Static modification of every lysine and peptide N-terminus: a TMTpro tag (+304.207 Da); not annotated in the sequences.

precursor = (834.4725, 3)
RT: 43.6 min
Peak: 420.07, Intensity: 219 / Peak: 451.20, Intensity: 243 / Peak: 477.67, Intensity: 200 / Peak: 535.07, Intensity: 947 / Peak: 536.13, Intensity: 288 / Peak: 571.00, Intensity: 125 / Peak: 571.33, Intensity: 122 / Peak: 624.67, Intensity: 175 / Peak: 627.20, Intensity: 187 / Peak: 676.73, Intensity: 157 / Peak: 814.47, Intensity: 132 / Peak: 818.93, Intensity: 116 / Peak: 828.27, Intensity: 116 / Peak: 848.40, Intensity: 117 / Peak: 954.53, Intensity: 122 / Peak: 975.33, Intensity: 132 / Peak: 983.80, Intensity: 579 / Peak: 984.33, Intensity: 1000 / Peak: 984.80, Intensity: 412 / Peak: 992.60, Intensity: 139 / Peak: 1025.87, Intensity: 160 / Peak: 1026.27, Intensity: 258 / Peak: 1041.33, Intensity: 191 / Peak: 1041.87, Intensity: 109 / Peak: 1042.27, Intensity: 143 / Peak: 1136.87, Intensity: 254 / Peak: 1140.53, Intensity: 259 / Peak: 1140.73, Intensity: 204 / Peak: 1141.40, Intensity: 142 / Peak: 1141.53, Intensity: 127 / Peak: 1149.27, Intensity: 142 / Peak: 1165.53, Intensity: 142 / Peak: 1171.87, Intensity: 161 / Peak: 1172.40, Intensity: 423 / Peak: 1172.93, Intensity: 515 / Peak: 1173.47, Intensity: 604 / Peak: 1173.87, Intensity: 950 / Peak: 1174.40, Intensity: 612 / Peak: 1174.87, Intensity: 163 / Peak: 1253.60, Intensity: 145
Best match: DDPSQSTNVLGEAKK 99%
Mods: only the fixed ones
Calculated mass: 2500.3955 Da
Precursor error: +0.1 ppm
Explained intensity: 41%
Backbone bonds with an ion: 7 of 14
Protein: Immunoglobulin G-binding protein A (spa, P38507)
Precursor neutral mass: 2500.396 Da
Fragment assignments: 420.07 b(1), 451.20 y(1), 477.67 y(3)(2+), 535.07 b(2), 536.13 b(2) 13C, 571.00 y(5)(2+), 624.67 b(9)(2+), 676.73 y(7)(2+), 818.93 y(10)-H2O(2+), 954.53 y(3), 984.33 y(13)(2+), 1026.27 b(14)(2+), 1041.33 y(14)(2+), 1140.53 y(5), 1149.27 b(8), 1253.60 y(6)

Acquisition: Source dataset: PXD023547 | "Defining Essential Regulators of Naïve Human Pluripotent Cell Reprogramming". The sample was prepared from Homo sapiens. The sample: material: pluripotent stem cell chromatin; extract: anti-PCGF3+5 chromatin immunoprecipitation (RIME). The peptides result from digestion with trypsin. MS/MS on Orbitrap Fusion Lumos, fragmentation by CID. Fragment m/z values are accurate only to about 0.5.